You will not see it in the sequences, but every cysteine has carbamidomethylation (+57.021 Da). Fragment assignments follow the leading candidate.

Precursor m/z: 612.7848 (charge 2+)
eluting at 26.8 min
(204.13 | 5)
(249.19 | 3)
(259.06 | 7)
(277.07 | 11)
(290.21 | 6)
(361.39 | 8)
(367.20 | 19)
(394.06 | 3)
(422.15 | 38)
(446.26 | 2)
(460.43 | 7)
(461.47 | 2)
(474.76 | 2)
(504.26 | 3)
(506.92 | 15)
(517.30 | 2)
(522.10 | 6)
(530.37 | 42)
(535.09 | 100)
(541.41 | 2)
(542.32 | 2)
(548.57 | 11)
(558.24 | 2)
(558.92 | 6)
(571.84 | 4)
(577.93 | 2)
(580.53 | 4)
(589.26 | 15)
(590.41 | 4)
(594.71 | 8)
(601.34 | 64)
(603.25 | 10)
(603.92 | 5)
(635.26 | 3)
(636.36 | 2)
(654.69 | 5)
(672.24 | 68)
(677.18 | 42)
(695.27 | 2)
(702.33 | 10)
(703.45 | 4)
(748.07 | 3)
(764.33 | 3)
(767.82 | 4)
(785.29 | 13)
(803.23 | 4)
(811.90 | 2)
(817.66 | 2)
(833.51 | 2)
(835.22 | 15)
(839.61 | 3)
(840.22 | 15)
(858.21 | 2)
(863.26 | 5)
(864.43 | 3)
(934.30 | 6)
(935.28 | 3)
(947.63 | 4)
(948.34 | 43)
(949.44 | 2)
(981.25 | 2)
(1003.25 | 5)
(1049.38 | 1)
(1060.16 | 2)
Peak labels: 535.09 b4-H2O; 672.24 y6; 601.34 y5; 948.34 y8; 530.37 y4; 677.18 b6-H2O; 422.15 b3-H2O; 367.20 y3; 840.22 b7-H2O; 785.29 y7; 548.57 y9 2+; 277.07 b2; 259.06 b2-H2O; 603.92 parent-H2O 2+; 204.13 y2; 249.19 a2; 858.21 b7; 695.27 b6; 949.44 y8 iso1
Sequences that fit:
- EM(ox)YLAAYYGK (confidence 99%)
Elemental formula: C57H81N11O17S; Mass error: +1.5 ppm; Share of listed intensity explained: 70%; Cleavages seen: 8 of 9; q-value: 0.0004; Protein: Aldehyde-alcohol dehydrogenase (adhE, A0A136WFY6); Precursor neutral mass: 1223.555 Da; Order not shown by the fragments: G9-K10

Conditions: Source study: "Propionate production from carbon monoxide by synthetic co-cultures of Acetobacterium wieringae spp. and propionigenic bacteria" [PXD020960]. The study's record names Acetobacterium wieringae and Anaerotignum neopropionicum DSM 3847. The study asks how a synthetic co-culture of the carboxydotrophic acetogen Acetobacterium wieringae strain JM and the propionigenic Anaerotignum neopropionicum converts carbon monoxide into propionate. Co-cultures grown on CO with acetate were sampled for proteomics at the acetogenic phase (day 4) and at later propionigenic phases (days 11 and 15); gel lanes were cut into slices and measured separately. Sample conditions: strain: Acetobacterium wieringae strain JM + Anaerotignum neopropionicum DSM 3847; material: cell pellet; treatment: carbon monoxide with 20 mM acetate; medium: basal medium with 1 mM formate, 0.1 g/L yeast extract, 20 mM acetate, CO/N2/CO2 (50:30:20) headspace; time: day 15; extract: SDS lysate, in-gel trypsin digest; fraction: gel slice 2. Digestion of the proteins employed trypsin. The fragmentation method was CID, and the measurements were made on LTQ Orbitrap. Fragment tolerance: 0.5 m/z.